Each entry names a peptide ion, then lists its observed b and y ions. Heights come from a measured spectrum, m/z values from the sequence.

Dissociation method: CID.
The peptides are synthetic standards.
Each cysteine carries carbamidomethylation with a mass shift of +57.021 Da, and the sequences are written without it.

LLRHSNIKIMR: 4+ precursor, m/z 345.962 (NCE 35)
(423.2520 100) (y10³⁺); (330.7149 89) (y5²⁺); (417.7509 36) (b7²⁺); (385.5573 33) (y9³⁺); (419.2435 21) (y3);
(306.1594 18) (y2); (431.2524 11) (y7²⁺); (361.2088 10) (b6²⁺); (481.7983 9) (b8²⁺); (210.1254 7) (y3²⁺);
(333.5237 7) (y8³⁺); (260.6714 6) (b4²⁺); (175.1190 5) (y1); (359.2293 5) (b9³⁺); (547.3384 4) (y4);
(274.1729 3) (y4²⁺); (287.8373 3) (y7³⁺); (304.1874 3) (b5²⁺); (387.7364 3) (y6²⁺); (321.5347 2) (b8³⁺);
(383.2765 2) (b3); (402.9095 2) (b10³⁺); (499.7818 2) (y8²⁺); (520.3354 2) (b4); (721.4104 2) (b6);
(227.1754 1) (b2)

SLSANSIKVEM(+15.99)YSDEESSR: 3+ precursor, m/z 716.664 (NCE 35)
(974.4337 100) (y17²⁺); (895.3991 28) (y15²⁺); (930.9177 15) (y16²⁺); (838.3776 12) (y14²⁺); (809.3271 10) (y7);
(794.8616 9) (y13²⁺); (607.2682 7) (y5); (738.3196 7) (y12²⁺); (900.5149 7) (b9); (670.3317 6) (b12²⁺);
(771.3613 6) (b14²⁺); (588.8001 5) (b11²⁺); (972.3905 5) (y8); (722.2952 4) (y6); (835.8825 4) (b15²⁺);
(349.1830 3) (y3); (478.2256 3) (y4); (560.2675 3) (b6); (624.7379 2) (y10²⁺); (673.3515 2) (b7);
(674.2721 2) (y11²⁺); (943.9199 2) (b17²⁺); (1029.5575 2) (b10); (1119.4259 2) (y9); (288.1554 1) (b3);
(473.2354 1) (b5); (486.6989 1) (y8²⁺); (515.2824 1) (b10²⁺); (801.4465 1) (b8)

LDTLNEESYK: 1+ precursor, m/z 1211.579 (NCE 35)
(983.4680 100) (y8); (769.3363 16) (y6); (526.2507 10) (y4); (655.2933 10) (y5); (882.4203 7) (y7);
(1065.4735 7) (b9); (902.4102 5) (b8); (397.2082 4) (y3); (815.3781 4) (b7); (686.3356 3) (b6);
(1098.4950 3) (y9); (557.2930 1) (b5)

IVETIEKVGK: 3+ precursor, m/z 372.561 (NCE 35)
(501.7951 100) (y9²⁺); (452.2609 89) (y8²⁺); (443.2500 48) (b4); (213.1598 19) (b2); (387.7396 3) (y7²⁺);
(560.3402 3) (y5); (431.2976 2) (y4); (673.4243 2) (y6); (774.4720 2) (y7); (303.2027 1) (y3);
(337.2158 1) (y6²⁺)

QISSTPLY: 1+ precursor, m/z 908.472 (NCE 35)
(392.2180 100) (y3); (517.2617 71) (b5); (727.3985 26) (b7); (667.3297 17) (y6); (493.2657 12) (y4);
(780.4138 10) (y7); (329.1819 5) (b3); (580.2977 4) (y5); (295.1652 3) (y2); (614.3144 3) (b6);
(416.2140 2) (b4)

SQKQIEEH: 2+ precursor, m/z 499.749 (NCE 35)
(422.2140 100) (b7²⁺); (783.3995 26) (y6); (392.2034 16) (y6²⁺); (216.0979 13) (b2); (527.2460 13) (y4);
(156.0768 11) (y1); (285.1194 11) (y2); (843.4207 11) (b7); (456.2327 10) (y7²⁺); (655.3046 10) (y5);
(472.2514 8) (b4); (414.1619 6) (y3); (585.3355 6) (b5); (714.3781 6) (b6); (264.1266 3) (y4²⁺);
(344.1928 3) (b3)

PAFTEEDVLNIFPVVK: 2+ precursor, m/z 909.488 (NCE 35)
(442.3024 100) (y4); (589.3708 93) (y5); (816.4978 92) (y7); (1376.6732 69) (b12); (929.5818 68) (y8);
(1229.6049 68) (b11); (1002.4778 43) (b9); (1272.7198 38) (y11); (790.3254 36) (b7); (1143.6772 33) (y10);
(889.3938 32) (b8); (1028.6503 30) (y9); (702.4549 22) (y6); (1116.5208 21) (b10); (675.2985 19) (b6);
(1502.8101 17) (y13); (546.2559 15) (b5); (1401.7625 12) (y12); (1671.8628 10) (b15); (1649.8785 7) (y14);
(825.4429 6) (y14²⁺); (316.1656 5) (b3); (860.9614 5) (y15²⁺); (1572.7944 5) (b14); (345.2496 3) (y3);
(417.2133 3) (b4); (465.2946 2) (y8²⁺); (572.3422 2) (y10²⁺); (1473.7261 1) (b13)

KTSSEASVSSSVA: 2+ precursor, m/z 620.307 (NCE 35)
(575.7830 100) (b12²⁺); (790.3941 50) (b8); (450.2195 21) (y5); (549.2878 21) (y6); (1051.4902 21) (b11);
(604.2937 14) (b6); (526.2487 12) (b11²⁺); (877.4261 12) (b9); (533.2566 10) (b5); (691.3257 10) (b7);
(964.4582 7) (b10); (439.2167 5) (b9²⁺); (636.3199 5) (y7); (707.3570 5) (y8); (363.1874 2) (y4)